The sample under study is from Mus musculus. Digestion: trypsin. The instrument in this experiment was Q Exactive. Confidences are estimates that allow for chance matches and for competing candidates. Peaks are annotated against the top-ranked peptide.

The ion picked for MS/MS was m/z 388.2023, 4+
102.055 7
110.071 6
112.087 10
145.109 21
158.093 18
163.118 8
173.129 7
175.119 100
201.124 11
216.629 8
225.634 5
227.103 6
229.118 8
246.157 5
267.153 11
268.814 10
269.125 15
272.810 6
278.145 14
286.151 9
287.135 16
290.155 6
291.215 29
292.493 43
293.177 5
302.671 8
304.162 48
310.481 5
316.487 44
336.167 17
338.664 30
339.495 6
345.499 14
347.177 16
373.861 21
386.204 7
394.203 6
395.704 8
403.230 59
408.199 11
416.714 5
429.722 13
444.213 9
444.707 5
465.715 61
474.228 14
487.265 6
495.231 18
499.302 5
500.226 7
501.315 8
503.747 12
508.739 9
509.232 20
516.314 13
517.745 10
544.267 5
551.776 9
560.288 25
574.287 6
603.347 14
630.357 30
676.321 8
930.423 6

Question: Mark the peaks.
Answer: 175.119 -> y(1)+, 465.715 -> b(6)-NH3++, 403.230 -> y(3)+, 304.162 -> y(2)+, 316.487 -> b(6)+++, 338.664 -> b(4)++, 145.109 -> intact tag, 509.232 -> b(7)-NH3++, 158.093 -> y(1)-NH3+, 287.135 -> y(2)-NH3+, 345.499 -> b(7)+++, 278.145 -> b(5)+++, 474.228 -> b(6)++, 603.347 -> y(5)+, 516.314 -> y(4)+, 201.124 -> internal SL, 408.199 -> b(5)-NH3++, 517.745 -> b(7)++, 112.087 -> R-NH3 immonium, 286.151 -> y(2)-H2O+, 508.739 -> b(7)-H2O++, 676.321 -> b(4)+, 216.629 -> b(2)++, 229.118 -> internal VE, 102.055 -> E immonium, 173.129 -> internal SL-CO, 386.204 -> y(3)-NH3+, 930.423 -> b(6)-NH3+, 574.287 -> b(8)++, 416.714 -> b(5)++, 544.267 -> b(3)-NH3+

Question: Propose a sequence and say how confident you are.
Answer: [iTRAQ4plex]-MREDRDSLVER
Probability: 0.99
Also possible: none close

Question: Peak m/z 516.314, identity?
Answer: Peak m/z 516.314 -> y(4)+: the last 4 residues (LVER), charge 1+.